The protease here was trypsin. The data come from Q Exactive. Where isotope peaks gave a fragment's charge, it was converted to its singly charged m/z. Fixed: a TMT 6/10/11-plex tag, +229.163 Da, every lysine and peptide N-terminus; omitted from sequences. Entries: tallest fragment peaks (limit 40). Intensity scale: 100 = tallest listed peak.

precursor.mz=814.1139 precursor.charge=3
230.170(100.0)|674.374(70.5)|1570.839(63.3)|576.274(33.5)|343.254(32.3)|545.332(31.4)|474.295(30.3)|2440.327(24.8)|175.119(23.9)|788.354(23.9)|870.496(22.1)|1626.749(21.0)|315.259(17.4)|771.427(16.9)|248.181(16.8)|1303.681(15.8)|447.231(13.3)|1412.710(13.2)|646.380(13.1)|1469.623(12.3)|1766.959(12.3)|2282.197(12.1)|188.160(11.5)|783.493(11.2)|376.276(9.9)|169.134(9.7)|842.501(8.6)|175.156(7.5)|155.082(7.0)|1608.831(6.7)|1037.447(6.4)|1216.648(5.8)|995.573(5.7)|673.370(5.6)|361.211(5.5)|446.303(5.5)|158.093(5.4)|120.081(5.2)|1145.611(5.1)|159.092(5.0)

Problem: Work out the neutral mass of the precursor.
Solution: M = (m/z − 1.00728) × 3 = 2439.320 Da.

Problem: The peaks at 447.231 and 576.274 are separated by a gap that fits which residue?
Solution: The spacing comes out at 129.043. That corresponds to glutamate (E), residue mass 129.043.

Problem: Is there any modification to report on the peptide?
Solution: No, nothing to report.

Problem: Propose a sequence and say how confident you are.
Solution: LMAEPVPGISAKPDESNAR
Probability: 0.99
Runners-up: none

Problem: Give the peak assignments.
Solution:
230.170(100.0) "cleaved tag"|674.374(70.5) "b4"|1570.839(63.3) "y13"|576.274(33.5) "y5"|343.254(32.3) "b1"|545.332(31.4) "b3"|474.295(30.3) "b2"|2440.327(24.8) "prec"|175.119(23.9) "y1"|788.354(23.9) "y7"|870.496(22.1) "b6"|1626.749(21.0) "n/a"|315.259(17.4) "a1"|771.427(16.9) "b5"|248.181(16.8) "n/a"|1303.681(15.8) "y10"|447.231(13.3) "y4"|1412.710(13.2) "n/a"|646.380(13.1) "a4"|1469.623(12.3) "n/a"|1766.959(12.3) "y15"|2282.197(12.1) "n/a"|188.160(11.5) "n/a"|783.493(11.2) "internal PGISAK"|376.276(9.9) "n/a"|169.134(9.7) "n/a"|842.501(8.6) "a6"|175.156(7.5) "n/a"|155.082(7.0) "internal PG"|1608.831(6.7) "n/a"|1037.447(6.4) "n/a"|1216.648(5.8) "y9"|995.573(5.7) "n/a"|673.370(5.6) "n/a"|361.211(5.5) "n/a"|446.303(5.5) "a2"|158.093(5.4) "y1-NH3"|120.081(5.2) "n/a"|1145.611(5.1) "y8"|159.092(5.0) "n/a"

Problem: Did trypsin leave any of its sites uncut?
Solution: None.

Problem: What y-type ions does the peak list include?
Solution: y1, y4, y5, y7, y8, y9, y10, y13 and y15.

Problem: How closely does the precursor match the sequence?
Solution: By calculation the m/z is 814.1139, which means an error of +0.1 ppm.

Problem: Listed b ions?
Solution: b1, b2, b3, b4, b5 and b6.